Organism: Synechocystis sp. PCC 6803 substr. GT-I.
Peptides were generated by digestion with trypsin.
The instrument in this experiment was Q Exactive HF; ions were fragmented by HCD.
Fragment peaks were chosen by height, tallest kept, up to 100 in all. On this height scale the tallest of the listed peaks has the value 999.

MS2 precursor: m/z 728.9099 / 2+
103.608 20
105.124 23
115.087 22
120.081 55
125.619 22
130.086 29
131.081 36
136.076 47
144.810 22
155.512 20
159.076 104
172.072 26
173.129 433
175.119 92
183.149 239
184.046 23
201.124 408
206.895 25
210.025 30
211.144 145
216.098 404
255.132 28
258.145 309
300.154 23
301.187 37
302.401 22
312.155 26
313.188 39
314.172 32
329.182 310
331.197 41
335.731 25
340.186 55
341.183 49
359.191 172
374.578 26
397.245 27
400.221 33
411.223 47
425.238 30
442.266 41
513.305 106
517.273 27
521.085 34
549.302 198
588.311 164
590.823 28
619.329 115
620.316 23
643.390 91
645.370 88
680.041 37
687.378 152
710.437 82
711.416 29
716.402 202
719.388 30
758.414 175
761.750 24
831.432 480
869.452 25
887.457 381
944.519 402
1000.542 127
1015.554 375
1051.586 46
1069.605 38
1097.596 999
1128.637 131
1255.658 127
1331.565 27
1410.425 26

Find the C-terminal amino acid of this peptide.
Arginine, R.

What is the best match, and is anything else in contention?
TNLLALN[+0.9840]ASIQAAR
ID confidence: very strong, 99%

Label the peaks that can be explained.
| m/z | ion |
|---|---|
| 831.432 | y8 |
| 216.098 | b2 |
| 944.519 | y9 |
| 1015.554 | y10 |
| 329.182 | b3 |
| 716.402 | y7 |
| 1128.637 | y11 |
| 513.305 | b5 |
| 175.119 | y1 |
| 645.370 | y6 |
| 442.266 | b4 |
| 313.188 | IQA internal |
| 301.187 | a3 |
| 400.221 | ASIQ internal |
| 425.238 | b4-NH3 |
| 312.155 | b3-NH3 |
| 300.154 | ALN[+0.9840] internal |

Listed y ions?
y1, y6, y7, y8, y9, y10 and y11.